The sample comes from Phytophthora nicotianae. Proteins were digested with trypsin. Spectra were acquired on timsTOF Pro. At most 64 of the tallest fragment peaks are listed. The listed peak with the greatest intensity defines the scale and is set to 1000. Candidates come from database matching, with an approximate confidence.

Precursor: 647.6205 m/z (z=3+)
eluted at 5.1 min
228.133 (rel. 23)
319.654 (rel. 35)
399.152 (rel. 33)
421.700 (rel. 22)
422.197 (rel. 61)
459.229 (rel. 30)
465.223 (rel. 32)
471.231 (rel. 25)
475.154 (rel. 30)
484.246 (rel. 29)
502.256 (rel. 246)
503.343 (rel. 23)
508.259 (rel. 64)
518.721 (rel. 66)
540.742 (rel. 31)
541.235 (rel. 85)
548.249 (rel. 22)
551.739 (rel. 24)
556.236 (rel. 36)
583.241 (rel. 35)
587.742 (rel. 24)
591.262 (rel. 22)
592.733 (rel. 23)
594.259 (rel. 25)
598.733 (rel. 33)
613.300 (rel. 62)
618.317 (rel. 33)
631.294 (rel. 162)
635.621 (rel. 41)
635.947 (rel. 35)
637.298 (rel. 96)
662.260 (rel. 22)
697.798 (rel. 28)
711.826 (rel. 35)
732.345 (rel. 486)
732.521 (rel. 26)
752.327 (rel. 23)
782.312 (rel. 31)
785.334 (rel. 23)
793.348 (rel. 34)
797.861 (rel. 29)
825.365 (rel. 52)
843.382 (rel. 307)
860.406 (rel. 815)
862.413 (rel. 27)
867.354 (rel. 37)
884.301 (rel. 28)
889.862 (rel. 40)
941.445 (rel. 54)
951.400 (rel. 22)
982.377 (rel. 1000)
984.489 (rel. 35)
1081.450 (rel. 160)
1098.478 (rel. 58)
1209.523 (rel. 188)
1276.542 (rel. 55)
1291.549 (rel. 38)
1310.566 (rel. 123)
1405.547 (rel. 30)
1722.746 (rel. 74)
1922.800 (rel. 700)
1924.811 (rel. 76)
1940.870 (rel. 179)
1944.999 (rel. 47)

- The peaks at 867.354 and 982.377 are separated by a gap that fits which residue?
  The observed gap, 115.023, agrees with the residue mass of aspartate (D), 115.027.

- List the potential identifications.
  AEHAVEDDDVQTEPEEK
Conf.: 99%

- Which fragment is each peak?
  502.26: y(4); 631.29: y(5); 732.35: y(6); 860.41: y(7); 508.26: b(5); 637.30: b(6); 752.33: b(7); 867.35: b(8); 982.38: b(9); 1081.45: b(10); 541.24: b(10)^2; 1209.52: b(11); 1310.57: b(12); 484.25: y(4)-18; 843.38: y(7)-17; 421.70: y(7)-18^2; 422.20: y(7)-17^2; 471.23: y(8)-18^2; 793.35: y(14)-18^2; 1722.75: y(15)-18